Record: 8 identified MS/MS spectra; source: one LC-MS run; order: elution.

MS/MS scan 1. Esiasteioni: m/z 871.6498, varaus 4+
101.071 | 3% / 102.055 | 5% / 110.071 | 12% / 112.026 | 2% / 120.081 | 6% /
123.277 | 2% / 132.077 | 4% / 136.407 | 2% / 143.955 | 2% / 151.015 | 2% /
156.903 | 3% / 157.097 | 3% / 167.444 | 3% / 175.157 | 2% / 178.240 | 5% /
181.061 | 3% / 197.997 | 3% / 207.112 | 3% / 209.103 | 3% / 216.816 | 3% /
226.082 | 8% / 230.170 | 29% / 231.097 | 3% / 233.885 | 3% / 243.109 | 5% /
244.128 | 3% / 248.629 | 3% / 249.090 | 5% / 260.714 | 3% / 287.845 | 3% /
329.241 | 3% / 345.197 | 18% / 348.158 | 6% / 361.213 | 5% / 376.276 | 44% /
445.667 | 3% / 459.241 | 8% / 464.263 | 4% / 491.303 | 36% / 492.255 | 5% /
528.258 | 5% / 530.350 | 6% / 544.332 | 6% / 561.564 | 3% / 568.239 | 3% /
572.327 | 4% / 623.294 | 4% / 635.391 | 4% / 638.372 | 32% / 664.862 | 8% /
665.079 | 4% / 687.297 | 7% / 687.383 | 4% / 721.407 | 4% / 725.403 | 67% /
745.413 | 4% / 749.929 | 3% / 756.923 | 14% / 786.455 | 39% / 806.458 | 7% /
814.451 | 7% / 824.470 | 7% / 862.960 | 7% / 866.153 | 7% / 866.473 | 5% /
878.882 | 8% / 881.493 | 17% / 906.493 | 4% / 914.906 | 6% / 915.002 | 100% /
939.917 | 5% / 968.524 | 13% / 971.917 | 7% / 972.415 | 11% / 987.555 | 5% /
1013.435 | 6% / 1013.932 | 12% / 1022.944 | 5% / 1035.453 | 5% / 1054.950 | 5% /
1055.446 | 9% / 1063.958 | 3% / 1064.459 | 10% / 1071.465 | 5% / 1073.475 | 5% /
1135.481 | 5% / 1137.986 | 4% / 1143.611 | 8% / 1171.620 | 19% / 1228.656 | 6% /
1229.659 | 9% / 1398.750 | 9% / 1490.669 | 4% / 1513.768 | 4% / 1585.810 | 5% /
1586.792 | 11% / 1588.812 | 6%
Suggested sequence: M[Oxidation]TVAHMWFDNQIHEADTTENQSGVSFDK[TMT6plex], probability 98%
Modified residues: oxidation on M1 and a TMT 6/10/11-plex tag on K28
Bond coverage: 14 of 27
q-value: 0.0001
Precursor neutral mass: 3482.570 Da
Annotation:
101.071	imm. Q
102.055	imm. E
110.071	imm. H
120.081	imm. F
230.170	intact tag
244.128	SGV internal
249.090	b_2
348.158	b_3
376.276	y_1
491.303	y_2
492.255	b_5-64
568.239	b_9^2+
623.294	b_6-64
638.372	y_3
687.297	b_6
725.403	y_4
806.458	y_5-18
824.470	y_5
878.882	b_14^2+
881.493	y_6
968.524	y_7
971.917	b_16^2+
972.415	b_16^2+ iso1
1013.435	b_17-18^2+
1013.932	b_17-17^2+
1063.958	b_18-18^2+
1064.459	b_18-17^2+
1071.465	b_9-64
1135.481	b_9
1490.669	b_12

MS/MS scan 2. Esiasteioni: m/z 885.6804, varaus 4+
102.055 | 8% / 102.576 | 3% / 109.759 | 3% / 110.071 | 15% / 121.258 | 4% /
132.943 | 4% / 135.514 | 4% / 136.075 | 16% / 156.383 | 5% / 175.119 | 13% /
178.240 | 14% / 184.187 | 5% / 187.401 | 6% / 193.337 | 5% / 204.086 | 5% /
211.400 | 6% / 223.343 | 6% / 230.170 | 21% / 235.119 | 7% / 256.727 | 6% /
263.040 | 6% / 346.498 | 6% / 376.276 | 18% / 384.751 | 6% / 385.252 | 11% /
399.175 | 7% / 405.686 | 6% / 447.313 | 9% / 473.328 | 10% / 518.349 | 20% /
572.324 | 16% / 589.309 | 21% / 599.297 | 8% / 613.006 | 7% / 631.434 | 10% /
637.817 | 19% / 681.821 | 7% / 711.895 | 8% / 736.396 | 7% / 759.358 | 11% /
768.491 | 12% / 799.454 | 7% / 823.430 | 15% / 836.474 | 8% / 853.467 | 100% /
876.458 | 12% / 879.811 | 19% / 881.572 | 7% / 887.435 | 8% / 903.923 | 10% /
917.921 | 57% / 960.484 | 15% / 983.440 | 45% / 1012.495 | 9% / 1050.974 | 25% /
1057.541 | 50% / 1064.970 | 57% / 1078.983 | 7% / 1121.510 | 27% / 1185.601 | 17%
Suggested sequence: [TMT6plex]-EC[Carbamidomethyl]EEIIRN[Deamidated]GGETSEMYLIQPHSSITPYR, probability 85%
Modified residues: a TMT 6/10/11-plex tag on the N-terminus, carbamidomethylation on C2 and deamidation on N8
Bond coverage: 12 of 27
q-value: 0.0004
Precursor neutral mass: 3538.692 Da
Annotation:
102.055	imm. E
110.071	imm. H
136.075	imm. Y
175.119	y_1
230.170	intact tag
235.119	PH internal
637.817	b_8^2+
736.396	y_6
759.358	b_11^2+
823.430	y_7
917.921	b_14^2+
960.484	y_8
983.440	b_15^2+
1057.541	y_9
1064.970	b_16^2+
1121.510	b_17^2+
1185.601	y_10

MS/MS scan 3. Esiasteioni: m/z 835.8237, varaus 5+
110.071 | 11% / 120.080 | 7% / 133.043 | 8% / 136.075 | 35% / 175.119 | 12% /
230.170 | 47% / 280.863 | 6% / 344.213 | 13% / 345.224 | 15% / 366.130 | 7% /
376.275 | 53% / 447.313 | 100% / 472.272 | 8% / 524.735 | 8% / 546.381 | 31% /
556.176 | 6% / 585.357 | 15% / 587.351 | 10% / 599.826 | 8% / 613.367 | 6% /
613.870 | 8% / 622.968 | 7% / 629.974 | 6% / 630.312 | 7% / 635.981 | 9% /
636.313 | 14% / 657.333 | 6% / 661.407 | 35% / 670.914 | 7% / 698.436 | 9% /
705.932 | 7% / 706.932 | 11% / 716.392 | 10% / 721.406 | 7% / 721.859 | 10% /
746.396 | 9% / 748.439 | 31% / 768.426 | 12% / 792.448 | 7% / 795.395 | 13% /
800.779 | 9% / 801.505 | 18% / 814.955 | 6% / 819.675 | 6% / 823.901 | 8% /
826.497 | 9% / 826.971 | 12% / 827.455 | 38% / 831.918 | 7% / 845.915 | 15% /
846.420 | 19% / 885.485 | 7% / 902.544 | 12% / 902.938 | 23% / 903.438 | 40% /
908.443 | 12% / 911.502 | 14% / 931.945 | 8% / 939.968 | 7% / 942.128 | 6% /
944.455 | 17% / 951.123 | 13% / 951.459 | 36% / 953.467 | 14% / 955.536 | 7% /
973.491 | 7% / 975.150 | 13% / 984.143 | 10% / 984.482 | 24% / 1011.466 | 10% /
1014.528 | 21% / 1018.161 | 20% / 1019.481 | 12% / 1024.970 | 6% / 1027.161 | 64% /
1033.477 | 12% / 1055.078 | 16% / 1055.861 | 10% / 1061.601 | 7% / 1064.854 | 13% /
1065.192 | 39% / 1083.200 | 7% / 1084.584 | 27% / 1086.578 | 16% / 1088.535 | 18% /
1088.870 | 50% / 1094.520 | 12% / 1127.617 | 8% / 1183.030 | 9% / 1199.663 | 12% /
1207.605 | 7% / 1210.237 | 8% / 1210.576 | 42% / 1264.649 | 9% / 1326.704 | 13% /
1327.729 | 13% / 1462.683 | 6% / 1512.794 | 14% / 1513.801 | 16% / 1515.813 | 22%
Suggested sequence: [TMT6plex]-YLTNAYSRDEFTNTC[Carbamidomethyl]PSDK[TMT6plex]EVEIAYSDVAK[TMT6plex] as its M+1 isotope, probability 99%
Modified residues: a TMT 6/10/11-plex tag on the N-terminus, carbamidomethylation on C15, a TMT 6/10/11-plex tag on K19 and a TMT 6/10/11-plex tag on K30
Bond coverage: 21 of 29
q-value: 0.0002
Precursor neutral mass: 4174.082 Da (M+1 peak)
Annotation:
120.080	imm. F
133.043	imm. C(cam)
136.075	imm. Y
230.170	intact tag
366.130	YSD internal
376.275	y_1
447.313	y_2
546.381	y_3
599.826	b_8^2+
657.333	b_9^2+
661.407	y_4
721.406	b_4
721.859	b_10^2+
748.439	y_5
792.448	b_5
795.395	b_11^2+
845.915	b_12^2+
846.420	b_12^2+ iso1
885.485	PSDK[TMT6plex]EV internal
902.938	b_13^2+
903.438	b_13^2+ iso1
911.502	y_6
944.455	b_14-18^2+
951.123	b_20^3+
951.459	b_20^3+ iso1
953.467	b_14^2+
984.143	b_21^3+
984.482	b_21^3+ iso1
1024.970	b_15-17^2+
1027.161	b_22^3+
1033.477	b_15^2+
1055.078	y_15^2+
1064.854	b_23^3+
1065.192	b_23^3+ iso1
1088.535	b_24^3+
1088.870	b_24^3+ iso1
1183.030	b_18^2+
1210.237	b_27^3+
1210.576	b_27^3+ iso1

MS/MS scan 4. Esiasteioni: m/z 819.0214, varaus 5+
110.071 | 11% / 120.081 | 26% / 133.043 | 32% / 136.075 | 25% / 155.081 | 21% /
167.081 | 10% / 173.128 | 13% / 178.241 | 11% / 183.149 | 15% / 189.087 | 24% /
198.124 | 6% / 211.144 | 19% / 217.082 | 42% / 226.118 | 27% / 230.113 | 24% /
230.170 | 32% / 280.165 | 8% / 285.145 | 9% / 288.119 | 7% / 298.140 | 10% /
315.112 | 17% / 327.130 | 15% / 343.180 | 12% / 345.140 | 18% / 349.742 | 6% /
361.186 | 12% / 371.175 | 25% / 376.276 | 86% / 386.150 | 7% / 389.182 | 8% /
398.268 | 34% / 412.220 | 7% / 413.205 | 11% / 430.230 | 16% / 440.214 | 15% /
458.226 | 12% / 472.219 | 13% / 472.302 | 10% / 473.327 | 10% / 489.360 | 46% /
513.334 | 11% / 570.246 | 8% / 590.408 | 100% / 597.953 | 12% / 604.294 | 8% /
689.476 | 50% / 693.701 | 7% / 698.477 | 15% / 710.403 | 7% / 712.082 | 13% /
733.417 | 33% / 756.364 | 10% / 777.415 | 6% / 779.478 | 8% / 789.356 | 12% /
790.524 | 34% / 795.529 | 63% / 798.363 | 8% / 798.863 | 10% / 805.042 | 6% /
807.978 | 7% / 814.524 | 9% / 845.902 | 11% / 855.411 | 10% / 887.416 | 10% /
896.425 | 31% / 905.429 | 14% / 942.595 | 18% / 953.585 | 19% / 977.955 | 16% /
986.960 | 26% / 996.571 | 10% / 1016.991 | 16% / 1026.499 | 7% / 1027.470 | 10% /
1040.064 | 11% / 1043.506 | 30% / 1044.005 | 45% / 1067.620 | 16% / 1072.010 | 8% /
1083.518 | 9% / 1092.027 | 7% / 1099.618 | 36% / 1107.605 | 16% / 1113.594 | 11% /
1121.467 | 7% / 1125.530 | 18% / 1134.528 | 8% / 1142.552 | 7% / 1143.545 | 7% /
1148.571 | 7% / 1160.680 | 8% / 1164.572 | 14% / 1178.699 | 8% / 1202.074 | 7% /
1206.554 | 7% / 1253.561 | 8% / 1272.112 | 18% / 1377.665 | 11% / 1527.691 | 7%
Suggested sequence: SEAGLPAEVHIQDHGDGTHTITYIPLC[Carbamidomethyl]PGAYTVTIK[TMT6plex], probability 90%
Modified residues: carbamidomethylation on C27 and a TMT 6/10/11-plex tag on K36
Bond coverage: 14 of 35
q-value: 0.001
Precursor neutral mass: 4090.071 Da
Annotation:
110.071	imm. H
133.043	imm. C(cam)
136.075	imm. Y
189.087	a_2
217.082	b_2
226.118	PGA internal
230.170	intact tag
288.119	b_3
298.140	PAE internal
315.112	C[Carbamidomethyl]PG internal
327.130	b_4-18
345.140	b_4
371.175	PLC[Carbamidomethyl] internal
376.276	y_1
386.150	C[Carbamidomethyl]PGA internal
389.182	PGAY internal
430.230	a_5
440.214	b_5-18
458.226	b_5
489.360	y_2
590.408	y_3
689.476	y_4
756.364	b_22^3+
790.524	y_5
953.585	y_6
1083.518	b_21^2+
1125.530	b_22-17^2+
1160.680	y_9-18
1178.699	y_9
1206.554	b_23-18^2+
1272.112	b_24^2+

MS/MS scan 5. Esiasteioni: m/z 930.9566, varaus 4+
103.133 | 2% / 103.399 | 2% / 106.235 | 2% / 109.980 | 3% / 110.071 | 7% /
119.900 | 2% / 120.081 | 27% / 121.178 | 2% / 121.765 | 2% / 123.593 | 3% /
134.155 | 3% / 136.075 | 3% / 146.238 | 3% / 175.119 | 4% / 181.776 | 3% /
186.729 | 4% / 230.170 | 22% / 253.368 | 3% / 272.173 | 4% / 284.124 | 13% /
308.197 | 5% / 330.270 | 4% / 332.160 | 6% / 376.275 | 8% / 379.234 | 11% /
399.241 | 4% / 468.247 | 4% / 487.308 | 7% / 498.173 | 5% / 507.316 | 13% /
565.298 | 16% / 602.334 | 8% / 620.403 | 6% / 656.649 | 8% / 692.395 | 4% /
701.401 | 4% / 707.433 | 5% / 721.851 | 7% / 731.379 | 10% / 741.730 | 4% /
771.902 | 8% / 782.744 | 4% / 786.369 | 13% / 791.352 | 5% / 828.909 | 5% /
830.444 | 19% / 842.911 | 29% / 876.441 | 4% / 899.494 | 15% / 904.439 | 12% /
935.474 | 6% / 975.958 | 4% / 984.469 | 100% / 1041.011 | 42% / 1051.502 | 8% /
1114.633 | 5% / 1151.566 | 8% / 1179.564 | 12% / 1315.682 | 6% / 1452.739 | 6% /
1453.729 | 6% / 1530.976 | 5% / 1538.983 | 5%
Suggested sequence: FRC[Carbamidomethyl]PETLFQPSFIGMESAGIHETTYNSIMK[TMT6plex], probability 90%
Modified residues: carbamidomethylation on C3 and a TMT 6/10/11-plex tag on K30
Bond coverage: 11 of 29
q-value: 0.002
Precursor neutral mass: 3719.797 Da
Annotation:
110.071	imm. H
120.081	imm. F
136.075	imm. Y
230.170	intact tag
332.160	PSF internal
376.275	y_1
507.316	y_2
565.298	y_13^3+
620.403	y_3
707.433	y_4
791.352	b_6
876.441	a_7
904.439	b_7
1041.011	y_17-17^2+
1051.502	b_8
1151.566	a_9
1179.564	b_9
1315.682	y_9
1452.739	y_10

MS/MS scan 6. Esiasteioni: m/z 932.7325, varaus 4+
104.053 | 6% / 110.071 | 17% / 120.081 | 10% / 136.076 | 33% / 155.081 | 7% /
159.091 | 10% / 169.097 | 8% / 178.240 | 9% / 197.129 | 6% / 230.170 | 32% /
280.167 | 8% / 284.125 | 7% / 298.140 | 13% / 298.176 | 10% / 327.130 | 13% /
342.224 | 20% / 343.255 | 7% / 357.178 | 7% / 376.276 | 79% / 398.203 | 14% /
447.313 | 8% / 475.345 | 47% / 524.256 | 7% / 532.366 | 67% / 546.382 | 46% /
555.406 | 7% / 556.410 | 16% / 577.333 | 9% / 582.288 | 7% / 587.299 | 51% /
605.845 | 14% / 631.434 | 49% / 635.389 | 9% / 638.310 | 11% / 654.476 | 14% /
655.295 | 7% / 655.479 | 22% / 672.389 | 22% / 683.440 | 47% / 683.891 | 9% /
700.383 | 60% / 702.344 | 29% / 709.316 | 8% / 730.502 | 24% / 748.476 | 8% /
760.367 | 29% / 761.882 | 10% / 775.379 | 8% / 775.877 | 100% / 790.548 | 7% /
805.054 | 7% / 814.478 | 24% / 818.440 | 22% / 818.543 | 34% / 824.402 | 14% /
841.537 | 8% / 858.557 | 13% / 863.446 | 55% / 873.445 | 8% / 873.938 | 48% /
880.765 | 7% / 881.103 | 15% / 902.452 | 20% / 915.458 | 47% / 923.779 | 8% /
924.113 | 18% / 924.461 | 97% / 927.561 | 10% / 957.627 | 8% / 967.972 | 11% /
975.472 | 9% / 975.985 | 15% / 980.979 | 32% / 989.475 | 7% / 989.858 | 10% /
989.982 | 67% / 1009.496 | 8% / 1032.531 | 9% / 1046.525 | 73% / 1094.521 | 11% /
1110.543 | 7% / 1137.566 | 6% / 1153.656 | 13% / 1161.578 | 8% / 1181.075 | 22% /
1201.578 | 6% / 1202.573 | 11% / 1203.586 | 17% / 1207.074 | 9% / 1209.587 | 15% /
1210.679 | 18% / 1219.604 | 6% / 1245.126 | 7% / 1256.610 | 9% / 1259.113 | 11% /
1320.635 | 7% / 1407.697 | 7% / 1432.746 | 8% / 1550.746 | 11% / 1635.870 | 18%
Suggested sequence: [TMT6plex]-SQAEDMRVEGAFPVTMLPGDGVGPELMHAVK[TMT6plex] as its M+1 isotope, probability 99%
Modified residues: a TMT 6/10/11-plex tag on the N-terminus and a TMT 6/10/11-plex tag on K31
Bond coverage: 21 of 30
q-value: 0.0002
Precursor neutral mass: 3726.901 Da (M+1 peak)
Annotation:
104.053	imm. M
110.071	imm. H
120.081	imm. F
155.081	PG internal
197.129	PV internal
230.170	intact tag
280.167	PVT-18 internal
284.125	GPE internal
298.176	PVT internal
327.130	PGDG internal
342.224	y_4^2+
357.178	VEGA internal
376.276	y_1
475.345	y_2
524.256	b_7^2+
546.382	y_3
577.333	y_8^2+
605.845	y_9^2+
638.310	b_9^2+
683.440	y_4
683.891	y_11^2+
702.344	b_11^2+
760.367	b_5
775.877	b_12^2+
814.478	y_5
818.440	y_14^2+
824.402	b_13^2+
873.938	b_14^2+
915.458	b_15-18^2+
924.461	b_15^2+
927.561	y_6
980.979	b_16-18^2+
989.858	y_26^3+
989.982	b_16^2+
1046.525	b_17^2+
1137.566	y_30^3+
1153.656	y_8
1181.075	b_20^2+
1209.587	b_21^2+
1210.679	y_9
1259.113	b_22^2+
1550.746	b_12
1635.870	y_14

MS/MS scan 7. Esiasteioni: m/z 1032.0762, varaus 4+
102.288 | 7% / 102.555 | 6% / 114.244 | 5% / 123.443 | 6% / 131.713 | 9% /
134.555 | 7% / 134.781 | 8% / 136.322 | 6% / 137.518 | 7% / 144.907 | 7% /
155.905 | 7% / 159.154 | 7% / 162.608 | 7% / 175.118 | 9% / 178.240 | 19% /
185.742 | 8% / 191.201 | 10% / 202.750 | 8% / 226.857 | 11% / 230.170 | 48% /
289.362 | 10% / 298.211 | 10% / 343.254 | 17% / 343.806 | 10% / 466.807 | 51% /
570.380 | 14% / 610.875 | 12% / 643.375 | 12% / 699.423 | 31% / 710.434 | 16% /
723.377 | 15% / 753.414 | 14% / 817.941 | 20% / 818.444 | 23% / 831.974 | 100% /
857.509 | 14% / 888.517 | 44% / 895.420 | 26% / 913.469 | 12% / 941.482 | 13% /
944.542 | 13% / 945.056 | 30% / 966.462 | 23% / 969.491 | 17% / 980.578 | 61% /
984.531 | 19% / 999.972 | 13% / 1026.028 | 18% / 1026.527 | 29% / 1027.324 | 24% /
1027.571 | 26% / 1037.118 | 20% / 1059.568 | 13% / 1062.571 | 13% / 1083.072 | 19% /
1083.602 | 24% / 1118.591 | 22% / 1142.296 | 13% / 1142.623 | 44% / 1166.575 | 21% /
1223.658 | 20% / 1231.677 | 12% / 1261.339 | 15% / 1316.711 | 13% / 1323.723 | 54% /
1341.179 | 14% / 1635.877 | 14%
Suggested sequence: [TMT6plex]-ILQDYK[TMT6plex]SLQDIIAILGMDELSEEDK[TMT6plex]LTVSR as its M+2 isotope, probability 90%
Modified residues: a TMT 6/10/11-plex tag on the N-terminus, a TMT 6/10/11-plex tag on K6 and a TMT 6/10/11-plex tag on K25
Bond coverage: 13 of 29
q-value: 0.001
Precursor neutral mass: 4124.276 Da (M+2 peak)
Annotation:
175.118	y_1
230.170	intact tag
298.211	IIA internal
343.254	b_1
466.807	y_6^2+
699.423	b_4
710.434	b_8^2+
753.414	y_11^2+
817.941	y_12^2+
818.444	y_12^2+ iso1
831.974	b_10^2+
888.517	b_11^2+
945.056	b_12^2+
969.491	y_15^2+
980.578	b_13^2+
1026.028	y_16^2+
1026.527	y_16^2+ iso1
1027.324	precursor-17^4+
1027.571	precursor-17^4+ iso1
1037.118	b_14^2+
1142.296	y_26^3+
1142.623	y_26^3+ iso1

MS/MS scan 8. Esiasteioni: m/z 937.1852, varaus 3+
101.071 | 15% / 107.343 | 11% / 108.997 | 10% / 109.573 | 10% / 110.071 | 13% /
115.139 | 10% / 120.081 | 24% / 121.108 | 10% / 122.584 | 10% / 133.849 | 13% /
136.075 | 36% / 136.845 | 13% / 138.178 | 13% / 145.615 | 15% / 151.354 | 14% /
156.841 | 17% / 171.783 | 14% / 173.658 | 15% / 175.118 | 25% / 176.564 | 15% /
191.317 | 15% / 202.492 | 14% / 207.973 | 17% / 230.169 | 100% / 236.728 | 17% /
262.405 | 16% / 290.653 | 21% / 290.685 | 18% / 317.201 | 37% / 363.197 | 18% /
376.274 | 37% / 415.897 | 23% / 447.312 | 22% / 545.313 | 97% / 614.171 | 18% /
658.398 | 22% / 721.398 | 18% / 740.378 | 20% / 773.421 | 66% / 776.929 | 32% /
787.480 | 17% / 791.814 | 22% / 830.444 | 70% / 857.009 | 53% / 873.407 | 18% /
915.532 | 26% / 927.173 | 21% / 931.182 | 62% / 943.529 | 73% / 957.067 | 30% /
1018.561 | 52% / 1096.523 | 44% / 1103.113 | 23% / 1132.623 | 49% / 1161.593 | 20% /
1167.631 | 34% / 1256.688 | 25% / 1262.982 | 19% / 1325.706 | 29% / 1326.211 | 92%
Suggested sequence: [TMT6plex]-SLDLDGIIAEVK[TMT6plex]AQYEEITSR as its M+1 isotope, probability 99%
Modified residues: a TMT 6/10/11-plex tag on the N-terminus and a TMT 6/10/11-plex tag on K12
Bond coverage: 10 of 20
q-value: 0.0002
Precursor neutral mass: 2808.534 Da (M+1 peak)
Annotation:
101.071	imm. Q
136.075	imm. Y
175.118	y_1
230.169	intact tag
317.201	b_1
363.197	y_3
545.313	b_3
658.398	b_4
773.421	b_5
776.929	y_11^2+
830.444	b_6
857.009	b_12^2+
915.532	a_7
943.529	b_7
1018.561	y_16^2+
1096.523	y_9
1132.623	y_18^2+
1256.688	b_10

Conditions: Derived from Felis catus. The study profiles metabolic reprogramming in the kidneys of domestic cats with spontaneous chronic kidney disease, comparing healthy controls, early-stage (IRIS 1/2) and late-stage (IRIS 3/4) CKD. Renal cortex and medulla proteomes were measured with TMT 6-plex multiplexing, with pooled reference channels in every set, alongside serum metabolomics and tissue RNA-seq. Sample details: material: kidney medulla. Digestion: trypsin. Note that the instrument was Orbitrap Fusion Lumos.